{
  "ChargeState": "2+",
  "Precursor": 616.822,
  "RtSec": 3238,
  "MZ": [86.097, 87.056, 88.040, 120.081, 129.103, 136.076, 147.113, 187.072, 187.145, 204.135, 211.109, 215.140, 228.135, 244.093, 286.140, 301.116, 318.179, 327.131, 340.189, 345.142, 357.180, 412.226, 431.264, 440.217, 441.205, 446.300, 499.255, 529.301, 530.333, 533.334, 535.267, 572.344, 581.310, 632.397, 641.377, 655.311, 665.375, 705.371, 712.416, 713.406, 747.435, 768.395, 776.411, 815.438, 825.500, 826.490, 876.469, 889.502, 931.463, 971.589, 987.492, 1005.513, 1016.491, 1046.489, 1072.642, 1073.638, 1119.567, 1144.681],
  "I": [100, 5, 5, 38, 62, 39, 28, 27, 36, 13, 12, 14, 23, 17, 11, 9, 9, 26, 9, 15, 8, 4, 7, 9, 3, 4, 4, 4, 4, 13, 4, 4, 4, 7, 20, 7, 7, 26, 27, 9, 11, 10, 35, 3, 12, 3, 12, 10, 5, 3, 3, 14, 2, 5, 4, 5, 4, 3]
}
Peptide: LNEEDVSSLVK (99%)
Calculated monoisotopic mass: 1231.6296 Da
Intensity explained: 38%
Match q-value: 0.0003
Protein's organism: Plasmodium falciparum
Neutral mass: 1231.629 Da
Peaks accounted for: {"L/I immonium": 86.097, "N immonium": 87.056, "D immonium": 88.040, "y1-H2O": 129.103, "y1": 147.113, "b2-NH3": 211.109, "b2": 228.135, "b3": 357.180, "y4": 446.300, "y5": 533.334, "y6": 632.397, "y7": 747.435, "y8": 876.469, "y9-H2O": 987.492, "y9": 1005.513, "y10": 1119.567}

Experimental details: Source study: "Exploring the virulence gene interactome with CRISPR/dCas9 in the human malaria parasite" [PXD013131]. Source species: Plasmodium falciparum 3D7. Experimental condition: strain: 3D7. Protein digestion was performed with trypsin. Instrument: Q Exactive HF-X (fragmentation by HCD).